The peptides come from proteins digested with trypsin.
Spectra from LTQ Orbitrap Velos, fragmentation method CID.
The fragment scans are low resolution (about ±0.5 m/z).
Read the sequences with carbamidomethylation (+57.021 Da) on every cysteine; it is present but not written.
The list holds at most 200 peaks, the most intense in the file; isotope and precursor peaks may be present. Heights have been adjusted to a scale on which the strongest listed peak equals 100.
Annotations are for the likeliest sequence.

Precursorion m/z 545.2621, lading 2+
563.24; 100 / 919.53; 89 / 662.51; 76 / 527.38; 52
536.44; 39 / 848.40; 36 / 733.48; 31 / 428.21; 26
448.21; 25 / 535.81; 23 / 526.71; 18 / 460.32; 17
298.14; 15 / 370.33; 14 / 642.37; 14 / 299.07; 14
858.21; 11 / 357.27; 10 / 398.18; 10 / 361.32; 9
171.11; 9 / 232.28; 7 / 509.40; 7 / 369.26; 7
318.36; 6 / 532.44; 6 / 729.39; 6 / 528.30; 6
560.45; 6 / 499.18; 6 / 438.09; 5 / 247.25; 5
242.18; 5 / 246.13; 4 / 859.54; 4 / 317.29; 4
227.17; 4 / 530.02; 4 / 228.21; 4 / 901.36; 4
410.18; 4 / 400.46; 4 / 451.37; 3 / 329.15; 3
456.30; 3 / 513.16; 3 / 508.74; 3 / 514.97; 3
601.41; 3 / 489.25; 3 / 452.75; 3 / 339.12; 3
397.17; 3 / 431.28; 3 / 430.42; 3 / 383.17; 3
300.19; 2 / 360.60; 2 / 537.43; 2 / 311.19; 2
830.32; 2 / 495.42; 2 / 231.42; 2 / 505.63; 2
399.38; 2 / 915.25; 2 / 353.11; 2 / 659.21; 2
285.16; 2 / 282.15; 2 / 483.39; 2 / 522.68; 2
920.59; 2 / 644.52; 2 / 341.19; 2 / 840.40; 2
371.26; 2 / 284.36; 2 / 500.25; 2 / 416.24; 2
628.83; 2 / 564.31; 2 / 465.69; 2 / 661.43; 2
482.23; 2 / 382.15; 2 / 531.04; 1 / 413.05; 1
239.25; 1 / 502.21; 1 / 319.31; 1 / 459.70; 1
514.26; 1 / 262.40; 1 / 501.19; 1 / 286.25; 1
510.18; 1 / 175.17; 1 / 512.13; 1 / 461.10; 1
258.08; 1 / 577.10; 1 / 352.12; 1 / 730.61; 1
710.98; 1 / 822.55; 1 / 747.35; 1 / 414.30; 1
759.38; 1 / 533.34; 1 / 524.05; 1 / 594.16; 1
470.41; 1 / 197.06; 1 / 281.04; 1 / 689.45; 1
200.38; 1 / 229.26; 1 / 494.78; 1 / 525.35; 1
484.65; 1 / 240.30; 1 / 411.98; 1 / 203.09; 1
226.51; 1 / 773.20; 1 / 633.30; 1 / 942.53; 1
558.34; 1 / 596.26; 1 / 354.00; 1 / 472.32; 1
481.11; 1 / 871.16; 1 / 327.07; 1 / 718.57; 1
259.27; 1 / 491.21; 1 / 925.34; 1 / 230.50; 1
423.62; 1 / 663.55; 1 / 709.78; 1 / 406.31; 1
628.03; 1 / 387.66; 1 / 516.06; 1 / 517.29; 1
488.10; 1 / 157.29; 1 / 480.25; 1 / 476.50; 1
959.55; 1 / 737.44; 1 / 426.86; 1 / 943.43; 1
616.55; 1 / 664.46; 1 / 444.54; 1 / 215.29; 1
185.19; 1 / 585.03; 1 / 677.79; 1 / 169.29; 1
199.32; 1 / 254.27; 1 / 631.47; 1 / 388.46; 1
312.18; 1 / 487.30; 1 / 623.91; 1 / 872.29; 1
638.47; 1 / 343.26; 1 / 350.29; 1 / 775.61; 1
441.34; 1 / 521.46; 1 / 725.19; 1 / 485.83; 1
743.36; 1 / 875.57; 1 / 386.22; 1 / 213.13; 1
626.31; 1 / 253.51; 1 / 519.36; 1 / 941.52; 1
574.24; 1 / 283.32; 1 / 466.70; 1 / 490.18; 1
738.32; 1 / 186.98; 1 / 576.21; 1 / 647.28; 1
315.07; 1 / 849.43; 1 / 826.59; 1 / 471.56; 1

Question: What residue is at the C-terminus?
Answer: Residue: arginine (R).

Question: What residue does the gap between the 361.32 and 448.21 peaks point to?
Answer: Delta = 86.89; match: serine (S) (residue mass 87.03).

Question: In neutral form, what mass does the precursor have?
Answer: 1088.510 Da, from (m/z − 1.00728) × 2.

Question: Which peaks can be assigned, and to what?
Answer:
ion	m/z
y2+ +GR	232.28
y3+ +E	361.32
y4+ +S	448.21
y5+ +D	563.24
y6+ +V	662.51
y7+ +A	733.48
y8+ +D	848.40
y9+ +A	919.53
y9++	460.32
b2+ +AV	171.11
b3+ +A	242.18
b4+ +D	357.27
b5+ +A	428.21
b6+ +V	527.38
b7+ +D	642.37
b8+ +S	729.39
b9+ +E	858.21
y4-NH3+	431.28
b5-H2O+	410.18
b6-H2O+	509.40
precursor-H2O++	536.44
b6+ M+1	528.30
y5+ M+1	564.31
y6+ M+1	663.55
y8+ M+1	849.43
y9+ M+1	920.59

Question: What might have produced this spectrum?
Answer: AVADAVDSEGR
Conf.: 99%

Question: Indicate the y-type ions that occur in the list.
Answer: y2, y3, y4, y5, y6, y7, y8 and y9.

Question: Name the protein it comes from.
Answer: Lysine-specific metallo-endopeptidase domain-containing protein (HYQ45_001296, A0A8I2ZZB3), residues 254 to 264; it is shared, with other genes numbering 3.

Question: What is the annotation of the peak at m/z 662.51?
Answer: The signal at m/z 662.51 corresponds to y6+, namely the last 6 residues (VDSEGR), charge 1+.

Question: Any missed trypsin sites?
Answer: No site was missed.